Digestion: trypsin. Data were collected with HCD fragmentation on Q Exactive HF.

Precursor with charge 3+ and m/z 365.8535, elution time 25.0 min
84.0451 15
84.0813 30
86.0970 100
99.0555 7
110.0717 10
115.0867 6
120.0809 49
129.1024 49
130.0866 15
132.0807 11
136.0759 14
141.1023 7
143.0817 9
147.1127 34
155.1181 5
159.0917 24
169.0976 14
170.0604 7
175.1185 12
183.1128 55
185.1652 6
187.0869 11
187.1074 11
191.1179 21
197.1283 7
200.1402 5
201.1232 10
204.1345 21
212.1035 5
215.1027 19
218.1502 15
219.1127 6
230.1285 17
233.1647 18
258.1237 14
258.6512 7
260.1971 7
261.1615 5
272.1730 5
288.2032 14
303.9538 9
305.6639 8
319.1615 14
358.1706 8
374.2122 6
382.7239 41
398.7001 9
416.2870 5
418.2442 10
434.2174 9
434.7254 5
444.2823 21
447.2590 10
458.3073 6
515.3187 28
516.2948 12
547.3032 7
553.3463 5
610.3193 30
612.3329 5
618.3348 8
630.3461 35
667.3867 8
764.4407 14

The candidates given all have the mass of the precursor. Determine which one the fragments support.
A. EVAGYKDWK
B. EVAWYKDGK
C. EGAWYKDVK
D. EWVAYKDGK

Answer: B
Series b and y, matched ions: 3 for A, 8 for B, 1 for C and 6 for D.

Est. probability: 0.99
Peak annotations: {"129.10": "y1-H2O+", "147.11": "y1+", "84.08": "imm. K-NH3", "610.32": "y5+", "159.09": "imm. W", "204.13": "y2+", "130.09": "y1-NH3+", "84.05": "imm. E-H2O", "136.08": "imm. Y", "319.16": "y3+", "187.11": "y2-NH3+", "201.12": "a2+", "447.26": "y4+", "434.22": "y7++", "398.70": "y6++", "305.66": "y5++"}
Probable co-eluting peptide: IFAPNHVVAK, charge 3, m/z 365.88; its peaks: y2+ 218.15, b2+ 261.16, y4+ 416.29, y5+ 553.35, y6+ 667.39, y7+ 764.44